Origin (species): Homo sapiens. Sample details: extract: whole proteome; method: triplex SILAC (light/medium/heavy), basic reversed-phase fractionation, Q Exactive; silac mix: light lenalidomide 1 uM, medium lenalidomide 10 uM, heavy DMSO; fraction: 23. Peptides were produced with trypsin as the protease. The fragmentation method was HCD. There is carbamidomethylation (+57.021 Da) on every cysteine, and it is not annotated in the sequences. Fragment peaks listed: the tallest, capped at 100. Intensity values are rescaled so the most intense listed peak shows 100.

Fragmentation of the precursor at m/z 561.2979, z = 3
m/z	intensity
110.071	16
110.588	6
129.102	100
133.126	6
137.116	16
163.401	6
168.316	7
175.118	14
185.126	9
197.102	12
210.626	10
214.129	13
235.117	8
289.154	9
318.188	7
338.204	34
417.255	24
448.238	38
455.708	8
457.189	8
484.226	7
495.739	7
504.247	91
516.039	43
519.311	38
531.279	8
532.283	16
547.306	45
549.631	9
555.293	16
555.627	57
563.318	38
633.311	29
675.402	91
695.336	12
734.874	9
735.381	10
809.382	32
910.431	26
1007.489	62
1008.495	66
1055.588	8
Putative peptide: GRPHVKPTNYDKNR
Estimated probability: 0.99
Elemental formula: C72H116N26O21
Calculated mass: 1680.8808 Da
Intensity explained: 71%
Cleavages seen: 10 of 13
Protein's organism: Homo sapiens
Measured neutral mass: 1680.872 Da
Order taken from the database: G1-R2, P3-H4, K12-N13
Fragment matches: H immonium (110.071), y1 (175.118), b2-NH3 (197.102), b2 (214.129), internal PH (235.117), b6++ (338.204), y3 (417.255), b4 (448.238), y8-NH3++ (495.739), y8++ (504.247), a5 (519.311), y4 (532.283), b5 (547.306), parent-H2O+++ (555.293), parent-NH3+++ (555.627), b11++ (633.311), b6 (675.402), y5 (695.336), y12++ (734.874), y12++ 13C (735.381), y6 (809.382), y7 (910.431), y8 (1007.489), y8 13C (1008.495)